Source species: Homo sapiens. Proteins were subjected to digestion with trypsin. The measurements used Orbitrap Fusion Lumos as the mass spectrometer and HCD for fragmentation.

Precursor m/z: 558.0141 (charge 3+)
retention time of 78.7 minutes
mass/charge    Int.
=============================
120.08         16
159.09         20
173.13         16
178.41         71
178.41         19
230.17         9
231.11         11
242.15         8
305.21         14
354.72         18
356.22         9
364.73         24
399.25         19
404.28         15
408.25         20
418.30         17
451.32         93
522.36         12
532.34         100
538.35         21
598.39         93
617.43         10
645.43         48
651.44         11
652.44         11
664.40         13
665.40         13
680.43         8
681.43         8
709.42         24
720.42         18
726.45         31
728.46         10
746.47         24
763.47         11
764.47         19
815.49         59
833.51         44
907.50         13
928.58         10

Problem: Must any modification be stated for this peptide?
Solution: Yes. Reportable: a TMTpro tag on the N-terminus and a TMTpro tag on K9.

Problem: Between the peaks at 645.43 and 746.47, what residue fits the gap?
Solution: The residue matching the gap of 101.04 is threonine (T), residue mass 101.05.

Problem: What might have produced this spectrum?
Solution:
- [+304.2071]-LNITSLQFK[+304.2071], probability 99%

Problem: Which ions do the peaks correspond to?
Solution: 451.32 = y1; 598.39 = y2; 726.45 = y3; 418.30 = b1; 532.34 = b2; 645.43 = b3; 746.47 = b4; 833.51 = b5; 709.42 = y3-NH3; 728.46 = b4-H2O; 815.49 = b5-H2O; 928.58 = b6-H2O; 617.43 = a3; 242.15 = int(LQ); 120.08 = imm F; 305.21 = tag ion

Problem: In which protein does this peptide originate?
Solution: DNA-directed RNA polymerase I subunit RPA43 (POLR1F, Q3B726), residues 198 to 206.

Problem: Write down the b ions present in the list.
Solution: b1, b2, b3, b4 and b5.

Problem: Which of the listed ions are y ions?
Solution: y1, y2 and y3.